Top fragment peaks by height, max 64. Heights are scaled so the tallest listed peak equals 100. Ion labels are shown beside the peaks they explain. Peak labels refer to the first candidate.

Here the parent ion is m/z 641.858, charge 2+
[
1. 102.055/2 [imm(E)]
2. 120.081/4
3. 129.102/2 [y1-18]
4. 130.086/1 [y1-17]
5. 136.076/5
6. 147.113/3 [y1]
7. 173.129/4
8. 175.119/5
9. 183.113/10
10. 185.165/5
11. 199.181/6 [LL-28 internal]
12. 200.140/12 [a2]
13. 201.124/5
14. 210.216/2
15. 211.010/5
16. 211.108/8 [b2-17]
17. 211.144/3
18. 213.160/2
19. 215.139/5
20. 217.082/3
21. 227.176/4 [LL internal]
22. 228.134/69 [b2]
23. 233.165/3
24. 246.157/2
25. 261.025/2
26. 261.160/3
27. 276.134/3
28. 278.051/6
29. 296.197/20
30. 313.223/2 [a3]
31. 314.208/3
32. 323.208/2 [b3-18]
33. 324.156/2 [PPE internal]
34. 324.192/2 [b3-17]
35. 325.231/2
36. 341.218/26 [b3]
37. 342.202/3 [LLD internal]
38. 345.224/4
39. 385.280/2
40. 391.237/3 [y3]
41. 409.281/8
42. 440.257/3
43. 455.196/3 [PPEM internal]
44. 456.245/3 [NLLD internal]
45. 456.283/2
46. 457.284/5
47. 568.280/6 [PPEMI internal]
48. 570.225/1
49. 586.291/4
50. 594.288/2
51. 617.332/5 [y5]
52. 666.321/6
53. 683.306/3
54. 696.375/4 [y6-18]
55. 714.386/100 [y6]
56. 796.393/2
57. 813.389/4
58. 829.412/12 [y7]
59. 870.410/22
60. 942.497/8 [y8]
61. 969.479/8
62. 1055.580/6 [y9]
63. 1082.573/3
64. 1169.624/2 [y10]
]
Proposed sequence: INLLDPPEMIK - 99%
Modified residues: none; Chemical formula: C58H99N13O17S; Calculated monoisotopic mass: 1281.7003 Da; Matched intensity: 62%; Backbone bonds with an ion: 8 of 10; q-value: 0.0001; Protein match: Tryptophan--tRNA ligase (trpS, P73655); Protein positions: 211-221; Precursor neutral mass: 1281.701 Da; Residues whose order the peaks leave open: P7-E8, M9-I10

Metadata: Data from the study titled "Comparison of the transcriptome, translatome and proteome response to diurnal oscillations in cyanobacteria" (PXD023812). Organism(s): Synechocystis sp. PCC 6803 substr. GT-I. Conditions of this sample: strain: PCC 6803 substrain GT-I; material: cells; medium: BG-11; setting: turbidostat photobioreactor, artificial day-night light regime, 7% CO2. Digested with trypsin. Instrument: Q Exactive HF (fragmentation by HCD).